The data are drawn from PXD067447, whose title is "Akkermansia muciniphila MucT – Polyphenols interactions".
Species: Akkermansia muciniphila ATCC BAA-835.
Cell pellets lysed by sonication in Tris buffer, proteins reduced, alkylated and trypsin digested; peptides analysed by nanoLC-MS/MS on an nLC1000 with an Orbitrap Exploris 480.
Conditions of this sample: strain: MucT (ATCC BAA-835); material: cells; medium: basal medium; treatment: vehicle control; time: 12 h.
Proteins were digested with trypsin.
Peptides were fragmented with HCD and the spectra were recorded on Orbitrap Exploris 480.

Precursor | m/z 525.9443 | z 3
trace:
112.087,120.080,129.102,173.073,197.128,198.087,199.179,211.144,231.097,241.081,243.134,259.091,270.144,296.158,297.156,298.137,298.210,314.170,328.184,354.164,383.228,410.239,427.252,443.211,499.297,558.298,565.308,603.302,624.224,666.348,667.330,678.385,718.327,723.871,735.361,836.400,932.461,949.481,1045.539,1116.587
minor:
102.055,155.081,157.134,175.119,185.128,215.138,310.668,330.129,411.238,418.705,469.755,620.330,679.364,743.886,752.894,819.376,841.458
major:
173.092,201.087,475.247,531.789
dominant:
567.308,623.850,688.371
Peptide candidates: {"AEEIALLTDMASRR": "firm"}
Chemical formula: C65H114N20O23S; Monoisotopic mass: 1574.8086 Da; Protein: indole-3-glycerol-phosphate synthase (Amuc_1533, B2ULG7); Residues: 11-24; Taxon: Akkermansia muciniphila; Precursor neutral mass: 1574.811 Da; Order taken from the database: M10-R13
Fragment matches: {"Imm-E": 102.055, "Imm-R-NH3": 112.087, "internal IA-CO": 157.134, "a2": 173.092, "y1": 175.119, "internal IA": 185.128, "internal LT-H2O": 197.128, "b2": 201.087, "internal LT": 215.138, "internal EE-CO": 231.097, "internal EE-H2O": 241.081, "internal EI": 243.134, "internal EE": 259.091, "internal EIA-H2O": 296.158, "internal IAL": 298.210, "y5(2+)": 310.668, "internal EIA": 314.170, "b3": 330.129, "y7(2+)": 418.705, "internal EIAL": 427.252, "b4": 443.211, "y8(2+)": 475.247, "y9(2+)": 531.789, "y10-H2O(2+)": 558.298, "y10(2+)": 567.308, "y5-NH3": 603.302, "y5": 620.330, "y11(2+)": 623.850, "y12-H2O(2+)": 679.364, "y12(2+)": 688.371, "y6-NH3": 718.327, "y6": 735.361, "y13-H2O(2+)": 743.886, "y13(2+)": 752.894, "y7-NH3": 819.376, "y7": 836.400, "b8": 841.458, "y8-NH3": 932.461, "y8": 949.481, "y9-NH3": 1045.539, "y10-NH3": 1116.587}